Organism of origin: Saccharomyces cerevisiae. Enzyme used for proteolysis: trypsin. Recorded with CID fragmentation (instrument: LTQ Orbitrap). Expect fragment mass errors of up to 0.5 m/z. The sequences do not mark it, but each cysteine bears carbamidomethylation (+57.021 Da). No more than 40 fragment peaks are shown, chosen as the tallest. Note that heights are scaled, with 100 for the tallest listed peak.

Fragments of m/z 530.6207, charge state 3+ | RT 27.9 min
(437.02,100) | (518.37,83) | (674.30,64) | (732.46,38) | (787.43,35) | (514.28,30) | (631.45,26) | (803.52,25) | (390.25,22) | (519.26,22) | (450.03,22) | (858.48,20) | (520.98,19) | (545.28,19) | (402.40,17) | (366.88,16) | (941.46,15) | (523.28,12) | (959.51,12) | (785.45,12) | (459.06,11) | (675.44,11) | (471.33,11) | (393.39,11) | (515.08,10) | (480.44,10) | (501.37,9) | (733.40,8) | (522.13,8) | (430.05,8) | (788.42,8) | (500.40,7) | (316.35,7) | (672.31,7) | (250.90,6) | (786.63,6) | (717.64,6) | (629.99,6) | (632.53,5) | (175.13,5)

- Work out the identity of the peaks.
  175.13 y1 | 316.35 y5^2 | 366.88 y6^2 | 390.25 y3 | 393.39 y7-H2O^2 | 402.40 y7^2 | 430.05 b7^2 | 450.03 y8-H2O^2 | 459.06 y8^2 | 471.33 b8-H2O^2 | 480.44 b8^2 | 500.40 y4-H2O | 501.37 y4-NH3 | 518.37 y4 | 519.26 y4 iso1 | 523.28 y9^2 | 545.28 b4 | 631.45 y5 | 632.53 y5 iso1 | 674.30 b5 | 675.44 b5 iso1 | 717.64 y12^2 | 732.46 y6 | 733.40 y6 iso1 | 787.43 b6 | 788.42 b6 iso1 | 803.52 y7 | 858.48 b7 | 941.46 b8-H2O | 959.51 b8

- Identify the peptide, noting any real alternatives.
  1. RLCDEIATIQSKR	almost certain, 99%